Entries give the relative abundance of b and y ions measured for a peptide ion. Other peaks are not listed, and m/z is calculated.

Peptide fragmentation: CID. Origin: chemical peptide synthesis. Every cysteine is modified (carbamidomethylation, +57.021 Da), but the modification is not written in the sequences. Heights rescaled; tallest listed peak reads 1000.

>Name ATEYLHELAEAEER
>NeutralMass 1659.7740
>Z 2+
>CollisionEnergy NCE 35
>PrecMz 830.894
(302.135,20) = b(3)
(304.162,120) = y(2)
(433.204,30) = y(3)
(465.198,50) = b(4)
(504.241,160) = y(4)
(542.257,220) = y(9)^2
(578.282,40) = b(5)
(598.799,50) = y(10)^2
(633.284,160) = y(5)
(680.331,180) = y(11)^2
(704.321,370) = y(6)
(715.341,210) = b(6)
(744.852,130) = y(12)^2
(795.376,60) = y(13)^2
(817.405,420) = y(7)
(844.384,190) = b(7)
(946.448,650) = y(8)
(957.468,200) = b(8)
(1028.505,140) = b(9)
(1083.506,1000) = y(9)
(1157.547,150) = b(10)
(1196.591,220) = y(10)
(1228.584,50) = b(11)
(1357.627,120) = b(12)
(1359.654,60) = y(11)
(1486.670,40) = b(13)
(1488.697,20) = y(12)

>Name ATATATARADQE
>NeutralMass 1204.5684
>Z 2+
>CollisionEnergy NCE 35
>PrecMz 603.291
(244.129,80) = b(3)
(276.119,160) = y(2)
(345.177,130) = b(4)
(391.146,130) = y(3)
(395.688,30) = y(7)^2
(416.214,200) = b(5)
(462.183,220) = y(4)
(465.736,60) = b(10)^2
(481.731,140) = y(9)^2
(517.262,440) = b(6)
(529.765,1000) = b(11)^2
(567.773,50) = y(11)^2
(588.299,120) = b(7)
(618.284,410) = y(5)
(689.321,450) = y(6)
(744.400,430) = b(8)
(790.369,980) = y(7)
(815.437,300) = b(9)
(861.406,360) = y(8)
(930.464,470) = b(10)
(962.454,230) = y(9)
(1033.491,110) = y(10)
(1058.522,170) = b(11)

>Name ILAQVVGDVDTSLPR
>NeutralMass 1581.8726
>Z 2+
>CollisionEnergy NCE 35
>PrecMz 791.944
(272.172,160) = y(2)
(298.213,20) = b(3)
(385.256,110) = y(3)
(426.271,60) = b(4)
(472.288,90) = y(4)
(480.243,50) = y(9)^2
(525.340,180) = b(5)
(573.336,210) = y(5)
(579.312,40) = y(11)^2
(624.408,230) = b(6)
(643.341,60) = y(12)^2
(678.859,120) = y(13)^2
(681.429,50) = b(7)
(688.362,240) = y(6)
(735.402,20) = y(14)^2
(796.456,10) = b(8)
(895.525,110) = b(9)
(902.458,190) = y(8)
(959.479,1000) = y(9)
(1010.552,60) = b(10)
(1058.548,770) = y(10)
(1111.599,40) = b(11)
(1157.616,200) = y(11)
(1198.631,70) = b(12)
(1285.675,30) = y(12)
(1311.715,100) = b(13)
(1356.712,40) = y(13)

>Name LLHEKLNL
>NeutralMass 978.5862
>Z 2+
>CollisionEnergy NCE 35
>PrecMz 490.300
(227.175,30) = b(2)
(246.145,20) = y(2)
(359.229,250) = y(3)
(364.234,80) = b(3)
(367.732,10) = b(6)^2
(377.216,1000) = y(6)^2
(424.753,70) = b(7)^2
(433.758,250) = y(7)^2
(616.366,110) = y(5)
(734.456,30) = b(6)
(753.425,140) = y(6)